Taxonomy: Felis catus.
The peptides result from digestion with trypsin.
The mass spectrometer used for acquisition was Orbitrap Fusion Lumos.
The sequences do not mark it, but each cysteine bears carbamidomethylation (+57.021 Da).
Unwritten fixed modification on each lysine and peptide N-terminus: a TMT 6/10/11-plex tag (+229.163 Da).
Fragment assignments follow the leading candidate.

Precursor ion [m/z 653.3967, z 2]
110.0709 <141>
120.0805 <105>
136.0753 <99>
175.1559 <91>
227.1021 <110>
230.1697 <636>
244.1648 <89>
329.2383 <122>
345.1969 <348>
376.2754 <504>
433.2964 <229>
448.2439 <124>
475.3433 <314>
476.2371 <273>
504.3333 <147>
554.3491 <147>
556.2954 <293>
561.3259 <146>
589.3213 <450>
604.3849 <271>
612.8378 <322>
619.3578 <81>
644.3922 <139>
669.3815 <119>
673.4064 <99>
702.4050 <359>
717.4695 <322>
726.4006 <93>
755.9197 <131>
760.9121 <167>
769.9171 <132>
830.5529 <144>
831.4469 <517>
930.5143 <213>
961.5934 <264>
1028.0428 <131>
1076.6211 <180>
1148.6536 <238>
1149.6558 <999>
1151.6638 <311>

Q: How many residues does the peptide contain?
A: A total of 7 residues.

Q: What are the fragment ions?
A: y(1) +K (376.2754) | y(2) +V (475.3433) | y(3) +E (604.3849) | y(4) +L (717.4695) | y(5) +L (830.5529) | y(6) +M (961.5934) | b(1) +D (345.1969) | b(2) +M (476.2371) | b(3) +L (589.3213) | b(4) +L (702.4050) | b(5) +E (831.4469) | b(6) +V (930.5143) | a(2) (448.2439) | a(3) (561.3259) | prec-H2O^2 (644.3922) | whole tag (230.1697)

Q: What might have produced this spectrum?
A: DMLLEVK, 99%

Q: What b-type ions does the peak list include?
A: b1, b2, b3, b4, b5 and b6.